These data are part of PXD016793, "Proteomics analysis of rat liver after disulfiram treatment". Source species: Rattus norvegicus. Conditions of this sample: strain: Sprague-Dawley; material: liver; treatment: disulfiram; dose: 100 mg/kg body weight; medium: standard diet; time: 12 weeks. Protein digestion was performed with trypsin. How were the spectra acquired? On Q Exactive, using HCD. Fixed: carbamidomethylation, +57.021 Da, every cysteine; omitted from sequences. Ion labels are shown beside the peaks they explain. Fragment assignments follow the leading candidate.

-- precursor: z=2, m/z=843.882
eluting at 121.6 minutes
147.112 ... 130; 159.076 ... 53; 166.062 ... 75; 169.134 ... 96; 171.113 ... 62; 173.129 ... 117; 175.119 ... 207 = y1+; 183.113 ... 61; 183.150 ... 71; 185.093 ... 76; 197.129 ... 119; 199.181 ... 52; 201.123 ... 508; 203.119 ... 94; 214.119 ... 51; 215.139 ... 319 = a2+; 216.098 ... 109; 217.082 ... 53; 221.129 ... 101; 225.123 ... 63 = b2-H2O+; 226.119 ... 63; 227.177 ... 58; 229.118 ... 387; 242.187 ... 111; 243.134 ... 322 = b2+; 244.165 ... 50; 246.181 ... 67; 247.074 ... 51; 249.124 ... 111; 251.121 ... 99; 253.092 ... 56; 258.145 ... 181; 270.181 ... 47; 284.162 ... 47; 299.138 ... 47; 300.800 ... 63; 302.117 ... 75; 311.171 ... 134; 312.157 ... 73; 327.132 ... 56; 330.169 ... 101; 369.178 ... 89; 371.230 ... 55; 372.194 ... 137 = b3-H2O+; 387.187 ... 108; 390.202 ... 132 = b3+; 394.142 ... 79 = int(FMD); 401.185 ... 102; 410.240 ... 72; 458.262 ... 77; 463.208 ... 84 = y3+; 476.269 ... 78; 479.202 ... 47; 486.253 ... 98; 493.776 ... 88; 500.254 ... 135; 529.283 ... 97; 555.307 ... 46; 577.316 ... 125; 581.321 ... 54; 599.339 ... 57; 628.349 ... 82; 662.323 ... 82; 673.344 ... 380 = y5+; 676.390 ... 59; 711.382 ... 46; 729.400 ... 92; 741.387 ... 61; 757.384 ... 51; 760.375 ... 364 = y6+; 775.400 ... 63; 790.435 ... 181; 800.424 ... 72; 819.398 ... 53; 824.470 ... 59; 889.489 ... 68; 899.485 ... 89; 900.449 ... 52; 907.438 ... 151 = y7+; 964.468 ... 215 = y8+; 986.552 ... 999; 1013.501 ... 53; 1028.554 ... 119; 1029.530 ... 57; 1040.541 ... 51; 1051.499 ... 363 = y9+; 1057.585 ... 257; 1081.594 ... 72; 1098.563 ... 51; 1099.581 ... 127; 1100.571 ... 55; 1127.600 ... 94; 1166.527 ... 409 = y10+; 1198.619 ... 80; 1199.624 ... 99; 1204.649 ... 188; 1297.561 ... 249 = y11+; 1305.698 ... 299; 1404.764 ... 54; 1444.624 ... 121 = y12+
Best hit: ELFMDSGFSPLCQR, probability 99%
Modifications: only the fixed ones
Calculated monoisotopic mass: 1685.7542 Da
Bonds covered: 10 of 13
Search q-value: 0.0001
Probable second peptide in the scan: VETGVLKPGM(ox)VVTFAPVNVTTEVK (3+, m/z 844.46): y1+ 147.112, b2+ 229.118, y2+ 246.181, b3+ 330.169, b4+ 387.187, y4+ 476.269, b5+ 486.253, y5+ 577.316, b6+ 599.339, y6+ 676.390, y7+ 790.435, y9+ 986.552, y10+ 1057.585, y11+ 1204.649, y12+ 1305.698, y13+ 1404.764